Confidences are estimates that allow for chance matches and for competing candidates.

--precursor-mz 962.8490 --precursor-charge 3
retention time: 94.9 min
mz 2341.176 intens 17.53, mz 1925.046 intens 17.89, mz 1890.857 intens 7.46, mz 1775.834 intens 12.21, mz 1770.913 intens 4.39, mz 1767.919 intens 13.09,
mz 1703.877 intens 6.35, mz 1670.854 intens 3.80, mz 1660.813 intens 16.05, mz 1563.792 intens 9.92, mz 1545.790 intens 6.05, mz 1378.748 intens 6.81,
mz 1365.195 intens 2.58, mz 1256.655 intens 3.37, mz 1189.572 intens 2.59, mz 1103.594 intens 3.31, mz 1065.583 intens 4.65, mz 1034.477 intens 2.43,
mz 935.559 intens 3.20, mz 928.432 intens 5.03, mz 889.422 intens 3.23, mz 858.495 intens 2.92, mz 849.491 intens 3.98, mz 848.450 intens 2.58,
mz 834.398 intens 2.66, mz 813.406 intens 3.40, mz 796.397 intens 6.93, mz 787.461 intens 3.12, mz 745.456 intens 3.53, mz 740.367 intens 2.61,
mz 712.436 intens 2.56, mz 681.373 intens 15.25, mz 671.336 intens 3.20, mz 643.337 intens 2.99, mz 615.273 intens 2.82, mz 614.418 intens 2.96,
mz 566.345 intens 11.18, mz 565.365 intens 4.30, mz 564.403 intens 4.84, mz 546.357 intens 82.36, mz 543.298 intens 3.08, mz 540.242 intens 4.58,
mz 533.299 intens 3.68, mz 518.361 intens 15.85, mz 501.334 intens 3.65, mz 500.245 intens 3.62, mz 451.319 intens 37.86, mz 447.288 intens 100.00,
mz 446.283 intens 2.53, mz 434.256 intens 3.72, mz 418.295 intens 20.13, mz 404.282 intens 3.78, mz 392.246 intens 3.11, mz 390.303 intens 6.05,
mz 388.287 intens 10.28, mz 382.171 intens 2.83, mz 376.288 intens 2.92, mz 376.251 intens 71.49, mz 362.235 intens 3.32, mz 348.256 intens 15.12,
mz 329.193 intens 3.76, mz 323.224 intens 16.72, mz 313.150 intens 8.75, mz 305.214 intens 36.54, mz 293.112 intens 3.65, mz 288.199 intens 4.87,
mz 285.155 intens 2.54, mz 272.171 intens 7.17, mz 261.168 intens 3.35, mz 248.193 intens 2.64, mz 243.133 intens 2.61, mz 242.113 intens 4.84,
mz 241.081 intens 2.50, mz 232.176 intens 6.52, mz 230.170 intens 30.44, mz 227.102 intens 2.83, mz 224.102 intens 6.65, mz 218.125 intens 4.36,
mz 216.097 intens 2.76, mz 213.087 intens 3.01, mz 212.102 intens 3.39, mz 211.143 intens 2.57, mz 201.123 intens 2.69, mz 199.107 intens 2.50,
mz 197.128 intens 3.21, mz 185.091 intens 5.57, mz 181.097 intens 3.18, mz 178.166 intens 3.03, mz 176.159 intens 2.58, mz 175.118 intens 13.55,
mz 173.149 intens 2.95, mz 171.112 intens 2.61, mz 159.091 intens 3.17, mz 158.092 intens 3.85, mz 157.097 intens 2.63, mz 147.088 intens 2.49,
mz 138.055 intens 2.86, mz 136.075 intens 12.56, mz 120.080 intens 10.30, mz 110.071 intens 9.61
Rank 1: (tmtpro)-AAVPSGASTGIYEALELRDN(deam)DK(tmtpro)
How sure: 0.99
Formula: C113[13C]14H206N28[15N]4O43
Precursor mass error: -0.6 ppm
Bond coverage: 13 of 21
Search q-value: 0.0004
Measured neutral mass: 2885.525 Da
Marked peaks: b2 447.288 | b3 546.357 | b1 376.251 | y1 451.319 | whole tag 305.214 | y19 2341.176 | a3 518.361 | y3 681.373 | a1 348.256 | immonium Y 136.075 | y2 566.345 | int(PSGA) 313.150 | y4 796.397 | y9 1378.748 | int(PSG-H2O) 224.102 | int(PS) 185.091 | int(PSG) 242.113 | y6 1065.583 | y11 1670.854 | y6 2+ 533.299 | int(YE) 293.112 | int(LRDN(deam)) 500.245 | b10 1103.594 | int(VP) 197.128 | b6 787.461 | b7 858.495 | int(SGA) 216.097 | int(PS-CO) 157.097 | int(LE) 243.133 | int(AV) 171.112 | b5-H2O 712.436

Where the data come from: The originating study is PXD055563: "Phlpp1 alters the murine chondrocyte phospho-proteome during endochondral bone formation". Organism: Mus musculus. Conditions of this sample: material: chondrocytes; extract: total protein (unenriched); fraction: 10. The protein sample was treated with trypsin for digestion. The data come from Orbitrap Fusion Lumos.